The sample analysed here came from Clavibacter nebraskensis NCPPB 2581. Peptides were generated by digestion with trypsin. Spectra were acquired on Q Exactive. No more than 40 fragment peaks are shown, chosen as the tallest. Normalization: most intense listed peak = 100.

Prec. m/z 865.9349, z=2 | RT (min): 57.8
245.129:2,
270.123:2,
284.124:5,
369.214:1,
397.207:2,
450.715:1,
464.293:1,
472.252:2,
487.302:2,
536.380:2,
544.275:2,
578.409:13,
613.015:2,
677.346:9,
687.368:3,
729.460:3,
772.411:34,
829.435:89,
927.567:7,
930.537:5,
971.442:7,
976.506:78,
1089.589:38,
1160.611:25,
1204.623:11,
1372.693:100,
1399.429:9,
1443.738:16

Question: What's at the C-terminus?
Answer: That is arginine (R).

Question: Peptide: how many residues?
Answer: Residue count: 16.

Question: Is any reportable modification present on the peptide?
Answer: None to report.

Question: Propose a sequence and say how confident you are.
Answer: WTAPADLFGPGMAQLR - 99%

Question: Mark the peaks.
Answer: {"270.123": "b2-H2O+", "284.124": "PAD internal", "397.207": "PADL internal", "487.302": "y4+", "544.275": "PADLF internal", "772.411": "y7+", "829.435": "y8+", "976.506": "y9+", "1089.589": "y10+", "1204.623": "y11+", "1372.693": "y13+", "1443.738": "y14+"}

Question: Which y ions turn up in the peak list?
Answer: y4, y7, y8, y9, y10, y11, y13 and y14.

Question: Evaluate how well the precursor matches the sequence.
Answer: Theory gives m/z 865.9378; the error is then -3.3 ppm.

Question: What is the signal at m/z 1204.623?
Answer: Identity of m/z 1204.623: y11+ - the last 11 residues (DLFGPGMAQLR), charge 1+.

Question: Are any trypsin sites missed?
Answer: There are none.